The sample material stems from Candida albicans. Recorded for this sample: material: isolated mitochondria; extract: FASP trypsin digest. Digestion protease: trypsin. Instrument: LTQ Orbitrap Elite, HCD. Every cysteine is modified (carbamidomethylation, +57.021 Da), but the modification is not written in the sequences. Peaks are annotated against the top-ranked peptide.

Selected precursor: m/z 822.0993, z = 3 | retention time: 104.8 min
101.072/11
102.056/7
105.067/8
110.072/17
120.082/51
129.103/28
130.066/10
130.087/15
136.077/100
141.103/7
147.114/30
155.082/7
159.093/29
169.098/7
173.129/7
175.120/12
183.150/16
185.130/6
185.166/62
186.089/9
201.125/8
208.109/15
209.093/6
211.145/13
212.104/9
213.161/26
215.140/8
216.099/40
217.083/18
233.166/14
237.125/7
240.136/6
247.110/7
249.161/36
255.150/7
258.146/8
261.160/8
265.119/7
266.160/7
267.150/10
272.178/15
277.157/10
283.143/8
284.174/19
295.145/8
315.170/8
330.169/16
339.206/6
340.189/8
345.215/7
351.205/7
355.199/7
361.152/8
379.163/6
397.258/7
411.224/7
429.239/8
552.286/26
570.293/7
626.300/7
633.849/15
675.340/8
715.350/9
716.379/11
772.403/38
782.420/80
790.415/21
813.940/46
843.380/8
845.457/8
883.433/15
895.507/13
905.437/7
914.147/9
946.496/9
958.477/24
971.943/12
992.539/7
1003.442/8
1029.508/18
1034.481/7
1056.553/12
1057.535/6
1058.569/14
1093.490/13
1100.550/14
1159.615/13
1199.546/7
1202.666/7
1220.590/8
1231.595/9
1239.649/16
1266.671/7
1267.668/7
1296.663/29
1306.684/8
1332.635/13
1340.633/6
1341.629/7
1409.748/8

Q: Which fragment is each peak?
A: 101.072 imm(Q); 102.056 imm(E); 110.072 imm(H); 129.103 y1-H2O; 130.087 y1-NH3; 136.077 imm(Y); 147.114 y1; 185.166 a2; 186.089 int GAG; 213.161 b2; 267.150 y2-NH3; 284.174 y2; 330.169 int SEL; 340.189 int PLE; 397.258 y3; 411.224 b4-H2O; 429.239 b4; 626.300 int PYDIH; 772.403 y6; 883.433 y7-NH3; 1029.508 y8; 1239.649 y10; 1296.663 y11; 1409.748 y12

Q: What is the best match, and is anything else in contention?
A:
1) IVSELAEGAGQLGPLEQPYDIHK 99%

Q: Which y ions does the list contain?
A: y1, y2, y3, y6, y8, y10, y11 and y12.

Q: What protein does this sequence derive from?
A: Major facilitator superfamily multidrug transporter NAG3 (NAG3, A0A1D8PQG0), residues 43 to 65.